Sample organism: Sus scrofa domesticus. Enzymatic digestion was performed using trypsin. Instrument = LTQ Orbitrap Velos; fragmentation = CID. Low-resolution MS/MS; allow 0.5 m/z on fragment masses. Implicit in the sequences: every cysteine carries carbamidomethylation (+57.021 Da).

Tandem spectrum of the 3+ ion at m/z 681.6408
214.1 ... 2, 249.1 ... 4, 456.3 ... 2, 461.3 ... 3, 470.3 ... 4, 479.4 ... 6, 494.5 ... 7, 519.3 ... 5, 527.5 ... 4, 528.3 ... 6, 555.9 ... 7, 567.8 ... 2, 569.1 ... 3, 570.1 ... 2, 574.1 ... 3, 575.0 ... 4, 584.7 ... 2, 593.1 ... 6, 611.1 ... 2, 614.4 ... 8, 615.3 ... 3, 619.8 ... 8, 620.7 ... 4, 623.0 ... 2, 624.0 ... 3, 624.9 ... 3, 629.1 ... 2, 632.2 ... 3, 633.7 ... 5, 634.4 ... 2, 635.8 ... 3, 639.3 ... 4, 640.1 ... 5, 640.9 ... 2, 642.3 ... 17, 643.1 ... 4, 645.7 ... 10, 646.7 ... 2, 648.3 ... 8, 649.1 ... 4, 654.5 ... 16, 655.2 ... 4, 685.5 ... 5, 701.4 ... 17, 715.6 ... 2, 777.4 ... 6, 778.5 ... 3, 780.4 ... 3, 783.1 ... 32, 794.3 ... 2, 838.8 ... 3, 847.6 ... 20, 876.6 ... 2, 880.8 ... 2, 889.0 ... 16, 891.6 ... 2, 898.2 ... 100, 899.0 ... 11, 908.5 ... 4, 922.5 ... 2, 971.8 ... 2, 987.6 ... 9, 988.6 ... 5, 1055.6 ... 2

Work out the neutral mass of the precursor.
From (m/z − 1.00728) × 3 we get 2041.901 Da.

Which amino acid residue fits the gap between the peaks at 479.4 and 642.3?
The observed gap, 162.9, agrees with the residue mass of tyrosine (Y), 163.1.

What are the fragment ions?
y5 685.5, y8++ 527.5, y9++ 555.9, y11++ 701.4, y12++ 783.1, y13++ 847.6, y14++ 898.2, y15+++ 648.3, b2 249.1, b4 479.4, b5 642.3, b9++ 574.1, y14-H2O++ 889.0, b4-H2O 461.3, b5 M+1 643.1

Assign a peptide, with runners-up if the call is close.
TM[Oxidation]TEYYQGRPDFLSYR
Certainty: probable

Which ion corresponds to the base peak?
mz=898.2; ion=y14++; description=the last 14 residues (TEYYQGRPDFLSYR), charge 2+

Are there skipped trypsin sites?
Missed cleavages: none.

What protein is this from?
Dynein regulatory complex subunit 7 (DRC7, F1RF34), residues 548 to 563 (other genes whose proteins hold it: 7).

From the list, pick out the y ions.
y5, y8, y9, y11, y12, y13, y14 and y15.